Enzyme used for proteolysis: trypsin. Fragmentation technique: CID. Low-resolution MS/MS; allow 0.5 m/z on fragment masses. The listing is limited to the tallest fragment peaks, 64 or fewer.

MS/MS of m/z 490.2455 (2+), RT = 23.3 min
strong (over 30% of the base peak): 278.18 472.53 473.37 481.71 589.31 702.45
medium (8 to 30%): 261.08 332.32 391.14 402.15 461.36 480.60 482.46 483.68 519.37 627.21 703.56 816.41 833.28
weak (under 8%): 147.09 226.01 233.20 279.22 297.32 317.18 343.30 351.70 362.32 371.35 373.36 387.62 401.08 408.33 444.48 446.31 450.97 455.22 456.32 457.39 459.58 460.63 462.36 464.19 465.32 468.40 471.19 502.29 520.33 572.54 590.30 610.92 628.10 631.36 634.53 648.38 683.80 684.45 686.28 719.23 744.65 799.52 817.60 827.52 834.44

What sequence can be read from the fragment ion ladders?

The 2+ precursor ion, m/z 490.2455, has neutral mass 978.476 Da.

Start at 19.018 (water plus a proton) and follow the y series from the C-terminus:
y1 147.09: +128.07 = K/Q
y3 332.32: +185.23 = a gap that may be A + N, or G + K/Q (this step gives no order)
y4 461.36: +129.04 = E
y5 589.31: +127.95 = K/Q
y6 702.45: +113.14 = L/I
Between the last y ion and the whole peptide (MH+): 277.03 = a gap that may be N + Y (this step gives no order)

b fragments, read from the N-terminus, starting with one proton (1.007):
b2 278.18: +277.17 = a gap that may be N + Y (this step gives no order)
b3 391.14: +112.96 = L/I
b4 519.37: +128.23 = K/Q
b5 648.38: +129.01 = E
b6 719.23: +70.85 = A
b7 833.28: +114.05 = N
Delta (MH+ - H2O - last b): 128.19 = K/Q

Reading, N- to C-terminus: <gap 277.17>L(K/Q)EAN(K/Q) (unresolved stretches are given as masses). I and L are not distinguished.

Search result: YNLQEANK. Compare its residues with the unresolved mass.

277.17 Da is YN, whose residues add up to 277.106.
Peptide mass: 978.477 Da (calculated).

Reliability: firm
Fragment assignments: 147.09 -> y1, 332.32 -> y3, 461.36 -> y4, 589.31 -> y5, 702.45 -> y6, 278.18 -> b2, 391.14 -> b3, 519.37 -> b4, 648.38 -> b5, 719.23 -> b6, 833.28 -> b7, 684.45 -> y6-H2O, 799.52 -> y7-NH3, 373.36 -> b3-H2O, 502.29 -> b4-NH3, 631.36 -> b5-NH3, 261.08 -> b2-NH3 or y2, 816.41 -> y7 or b7-NH3, 481.71 -> parent-H2O++, 462.36 -> y4 iso1, 520.33 -> b4 iso1, 590.30 -> y5 iso1, 703.56 -> y6 iso1, 834.44 -> b7 iso1